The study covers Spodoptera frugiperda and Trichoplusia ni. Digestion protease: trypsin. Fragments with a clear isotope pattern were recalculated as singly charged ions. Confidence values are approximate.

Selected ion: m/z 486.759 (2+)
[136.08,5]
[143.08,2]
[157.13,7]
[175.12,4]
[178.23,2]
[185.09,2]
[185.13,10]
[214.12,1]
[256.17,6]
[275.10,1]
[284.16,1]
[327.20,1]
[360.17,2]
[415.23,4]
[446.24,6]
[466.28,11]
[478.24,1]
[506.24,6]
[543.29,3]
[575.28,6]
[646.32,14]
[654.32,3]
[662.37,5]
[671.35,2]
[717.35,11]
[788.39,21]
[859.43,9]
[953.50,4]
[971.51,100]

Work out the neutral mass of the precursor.
Neutral mass = 2 × (m/z − 1.00728) = 971.503 Da.

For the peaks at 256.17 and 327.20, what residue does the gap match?
The match is alanine (A): gap 71.03, residue mass 71.04.

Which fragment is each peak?
y1 +R = 175.12, y4 +AAE = 446.24, y5 +E = 575.28, y6 +A = 646.32, y7 +A = 717.35, y8 +A = 788.39, y9 +A = 859.43, b2 +LA = 185.13, b3 +A = 256.17, b4 +A = 327.20, a2 = 157.13, AAA internal = 214.12

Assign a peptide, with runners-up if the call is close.
LAAAAEAAER 0.99